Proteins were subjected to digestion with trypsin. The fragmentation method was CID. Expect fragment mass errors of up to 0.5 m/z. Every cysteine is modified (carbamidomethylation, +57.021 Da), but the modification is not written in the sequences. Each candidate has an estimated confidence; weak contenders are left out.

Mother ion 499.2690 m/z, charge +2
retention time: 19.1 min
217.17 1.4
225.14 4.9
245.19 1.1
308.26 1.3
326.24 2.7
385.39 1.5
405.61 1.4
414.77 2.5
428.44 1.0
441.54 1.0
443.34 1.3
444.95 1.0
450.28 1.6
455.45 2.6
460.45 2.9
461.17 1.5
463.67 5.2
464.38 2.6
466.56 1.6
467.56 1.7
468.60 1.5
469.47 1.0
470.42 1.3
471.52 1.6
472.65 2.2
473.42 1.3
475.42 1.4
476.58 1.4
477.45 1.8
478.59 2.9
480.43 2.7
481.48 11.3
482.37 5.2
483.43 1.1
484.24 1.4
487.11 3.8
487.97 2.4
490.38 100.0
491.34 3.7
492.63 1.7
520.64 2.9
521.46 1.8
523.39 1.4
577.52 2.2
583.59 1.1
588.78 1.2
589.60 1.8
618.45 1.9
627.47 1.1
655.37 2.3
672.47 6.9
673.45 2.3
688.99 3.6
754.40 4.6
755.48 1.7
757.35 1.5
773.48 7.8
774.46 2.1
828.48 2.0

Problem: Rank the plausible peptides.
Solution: SHTPDLVTK [0.90]

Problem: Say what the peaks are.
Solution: 460.45 y4; 672.47 y6; 773.48 y7; 225.14 b2; 326.24 b3; 655.37 y6-NH3; 490.38 precursor-H2O(2+); 673.45 y6 iso1; 774.46 y7 iso1

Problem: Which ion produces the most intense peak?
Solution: The peak at m/z 490.38 belongs to precursor-H2O(2+), i.e. the whole peptide after loss of water.

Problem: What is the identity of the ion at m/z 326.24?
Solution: What appears at m/z 326.24 is b3, namely the first 3 residues (SHT), charge 1+.

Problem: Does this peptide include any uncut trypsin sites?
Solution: Missed cleavages: none.

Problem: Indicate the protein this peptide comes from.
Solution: Lipoyl synthase, mitochondrial (A0A8W8L7E8), residues 261 to 269; number of other genes with the same peptide: 3.